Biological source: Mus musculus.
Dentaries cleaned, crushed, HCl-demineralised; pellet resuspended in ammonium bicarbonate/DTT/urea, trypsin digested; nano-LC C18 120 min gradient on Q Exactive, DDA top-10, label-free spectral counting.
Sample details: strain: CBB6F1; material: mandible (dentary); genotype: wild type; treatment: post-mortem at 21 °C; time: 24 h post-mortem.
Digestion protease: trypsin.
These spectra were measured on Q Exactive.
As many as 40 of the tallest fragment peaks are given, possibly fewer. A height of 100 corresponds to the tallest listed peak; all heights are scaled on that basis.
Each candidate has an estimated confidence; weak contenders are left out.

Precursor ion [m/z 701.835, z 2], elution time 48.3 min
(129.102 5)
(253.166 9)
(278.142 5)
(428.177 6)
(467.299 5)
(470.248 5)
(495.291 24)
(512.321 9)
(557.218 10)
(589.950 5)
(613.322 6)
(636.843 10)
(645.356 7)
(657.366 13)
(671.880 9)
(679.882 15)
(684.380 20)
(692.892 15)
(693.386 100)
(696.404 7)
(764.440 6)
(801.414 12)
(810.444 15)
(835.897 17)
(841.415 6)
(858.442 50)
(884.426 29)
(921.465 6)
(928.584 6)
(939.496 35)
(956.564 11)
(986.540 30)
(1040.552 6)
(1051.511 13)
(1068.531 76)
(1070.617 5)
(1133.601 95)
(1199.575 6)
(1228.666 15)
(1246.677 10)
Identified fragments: 512.321 b5 | 696.404 b7 +PS | 810.444 b8 +N | 939.496 b9 +E | 470.248 b9^2+ | 1068.531 b10 +E | 1199.575 b11 +M | 495.291 b5-NH3 | 1051.511 b10-NH3 | 428.177 int PSNE | 557.218 int PSNEE
Plausible peptides:
1. KVLGNPSNEEMNA: 0.99
Mods: none
Chemical formula: C57H95N17O22S
Calculated mass: 1401.6558 Da
Intensity explained: 28%
Protein's organism: Mus musculus
Measured neutral mass: 1401.655 Da
Peptide ends: one end was not made by the enzyme
Order taken from the database: K1-N5, P6-S7, N12-A13